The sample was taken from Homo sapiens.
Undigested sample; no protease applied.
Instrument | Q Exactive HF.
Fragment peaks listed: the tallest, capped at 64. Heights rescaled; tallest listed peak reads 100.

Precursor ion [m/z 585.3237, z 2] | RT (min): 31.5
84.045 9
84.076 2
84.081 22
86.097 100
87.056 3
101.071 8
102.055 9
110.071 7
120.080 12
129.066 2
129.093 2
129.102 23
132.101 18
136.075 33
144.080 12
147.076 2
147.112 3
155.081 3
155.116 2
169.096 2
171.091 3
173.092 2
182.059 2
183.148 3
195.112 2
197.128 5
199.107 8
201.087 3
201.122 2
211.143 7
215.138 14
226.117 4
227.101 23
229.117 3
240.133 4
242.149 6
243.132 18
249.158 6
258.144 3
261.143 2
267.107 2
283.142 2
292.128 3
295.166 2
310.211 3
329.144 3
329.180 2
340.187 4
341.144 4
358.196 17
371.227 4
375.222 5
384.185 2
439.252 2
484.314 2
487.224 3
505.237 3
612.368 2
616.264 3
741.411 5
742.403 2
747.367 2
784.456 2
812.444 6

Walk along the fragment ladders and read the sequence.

The precursor is at m/z 585.3237, its charge is 2+, and its neutral mass is 1168.633 Da.

y series (read from the C-terminus; start 19.018, water plus a proton):
y1 132.101: +113.083 = L/I
y2 261.143: +129.042 = E
y3 358.196: +97.053 = P
Mass difference, last y ion to MH+: 811.44 = a gap, left open

From a start of one proton (1.007), the b ions read from the N-terminal end:
b2 258.144: +257.137 = a gap that could be E + K, or R + T
b3 371.227: +113.083 = L/I
b4 484.314: +113.087 = L/I
b5 612.368: +128.054 = Q
b6 741.411: +129.043 = E
b7 812.444: +71.033 = A
Step from the last b ion to MH+ less water: 339.19 = a gap, left open

So far the sequence reads [257.137]LLQEAPEL, with masses in place of the unread parts. Any L could be I.

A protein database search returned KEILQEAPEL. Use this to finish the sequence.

257.137: KE, 257.138 by calculation
The whole peptide comes to 1168.634 Da, against 1168.633 measured.

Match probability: 99%
Fragment matches:
mz,ion
86.097,imm. L/I
84.081,imm. K-NH3
132.101,y1+
243.132,y2-H2O+
358.196,y3+
102.055,imm. E
84.045,imm. E-H2O
101.071,imm. Q
812.444,b7+
741.411,b6+
340.187,y3-H2O+
240.133,b2-H2O+
371.227,b3+
258.144,b2+
329.144,internal QEA
261.143,y2+
784.456,a7+
484.314,b4+
612.368,b5+